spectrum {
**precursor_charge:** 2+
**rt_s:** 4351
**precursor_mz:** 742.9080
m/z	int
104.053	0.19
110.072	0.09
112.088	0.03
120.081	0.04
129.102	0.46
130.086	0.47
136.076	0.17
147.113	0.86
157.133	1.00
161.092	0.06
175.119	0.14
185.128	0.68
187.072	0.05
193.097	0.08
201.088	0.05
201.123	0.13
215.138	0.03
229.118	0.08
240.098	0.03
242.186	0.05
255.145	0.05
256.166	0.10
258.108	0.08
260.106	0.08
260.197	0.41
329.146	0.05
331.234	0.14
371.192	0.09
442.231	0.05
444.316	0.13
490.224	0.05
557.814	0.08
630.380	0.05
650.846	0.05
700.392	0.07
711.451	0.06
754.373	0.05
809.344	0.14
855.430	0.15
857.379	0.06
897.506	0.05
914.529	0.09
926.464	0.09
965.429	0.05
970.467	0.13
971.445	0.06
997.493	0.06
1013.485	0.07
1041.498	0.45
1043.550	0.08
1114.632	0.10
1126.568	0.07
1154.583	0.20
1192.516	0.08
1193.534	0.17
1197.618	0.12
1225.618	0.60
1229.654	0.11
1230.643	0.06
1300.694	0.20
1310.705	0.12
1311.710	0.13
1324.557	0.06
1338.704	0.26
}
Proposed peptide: AIADAEQRGELALK
How sure: 0.50
Alternative assignments: AIADAEQRGELAIK 0.50
Peak annotations, assuming the first: 112.088 Imm-R-NH3; 129.102 y1-H2O; 130.086 y1-NH3; 147.113 y1; 157.133 a2; 185.128 b2; 187.072 internal-AD; 201.088 internal-AE; 240.098 internal-EQ-H2O; 242.186 y2-H2O; 256.166 b3; 258.108 internal-EQ; 260.197 y2; 329.146 internal-AEQ; 331.234 y3; 371.192 b4; 442.231 b5; 444.316 y4; 557.814 y10^2; 630.380 y6; 650.846 y12^2; 855.430 b8; 897.506 y8-NH3; 914.529 y8; 1041.498 b10; 1114.632 y10; 1154.583 b11; 1197.618 a12; 1225.618 b12; 1229.654 y11; 1300.694 y12; 1310.705 a13; 1311.710 a13+i; 1338.704 b13

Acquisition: The sample derives from Homo sapiens. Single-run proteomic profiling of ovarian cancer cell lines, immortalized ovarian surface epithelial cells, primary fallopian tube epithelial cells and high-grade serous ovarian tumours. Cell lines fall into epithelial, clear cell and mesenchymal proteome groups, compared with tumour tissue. Experimental condition: material: cell line; strain: JHOS2. Which fragmentation method? HCD.